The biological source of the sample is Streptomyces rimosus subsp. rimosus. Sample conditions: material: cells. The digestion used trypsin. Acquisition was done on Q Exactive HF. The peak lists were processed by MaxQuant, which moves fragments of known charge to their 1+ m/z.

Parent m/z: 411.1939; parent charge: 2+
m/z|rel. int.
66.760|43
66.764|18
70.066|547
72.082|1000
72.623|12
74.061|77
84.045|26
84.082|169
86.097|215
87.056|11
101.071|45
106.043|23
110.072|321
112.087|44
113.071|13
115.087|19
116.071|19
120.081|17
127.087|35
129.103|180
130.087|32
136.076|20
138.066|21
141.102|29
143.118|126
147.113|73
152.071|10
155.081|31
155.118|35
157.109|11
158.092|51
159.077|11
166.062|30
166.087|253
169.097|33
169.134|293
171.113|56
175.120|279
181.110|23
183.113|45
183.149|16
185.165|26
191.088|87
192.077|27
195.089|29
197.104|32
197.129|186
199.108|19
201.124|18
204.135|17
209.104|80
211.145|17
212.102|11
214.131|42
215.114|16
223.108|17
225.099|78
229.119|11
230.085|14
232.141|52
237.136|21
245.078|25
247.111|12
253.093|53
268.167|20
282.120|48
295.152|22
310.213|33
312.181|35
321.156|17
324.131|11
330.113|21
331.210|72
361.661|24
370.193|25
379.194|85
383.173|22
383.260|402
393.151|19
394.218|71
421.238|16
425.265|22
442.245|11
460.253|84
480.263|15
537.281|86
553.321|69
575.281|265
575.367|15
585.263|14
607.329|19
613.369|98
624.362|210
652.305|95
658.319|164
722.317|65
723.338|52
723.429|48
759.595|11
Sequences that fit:
1. VM(ox)DEVGR, 0.99
Modified residues: oxidation on M2 | Formula: C32H56N10O13S | Cleavages seen: 6 of 6 | Source protein: Pyruvate kinase (pyk1, A0ABY3YYB1) | Observed mass: 820.373 Da
Peaks accounted for: 72.082 is Imm-V; 84.045 is Imm-E-H2O; 112.087 is Imm-R-NH3; 157.109 is y1-H2O; 158.092 is y1-NH3; 175.120 is y1; 183.113 is b2-CH4SO; 214.131 is y2-H2O; 215.114 is y2-NH3; 232.141 is y2; 247.111 is b2; 331.210 is y3; 361.661 is y6²⁺; 379.194 is p-CH4SO²⁺; 442.245 is y4-H2O; 460.253 is y4; 575.281 is y5; 658.319 is y6-CH4SO; 722.317 is y6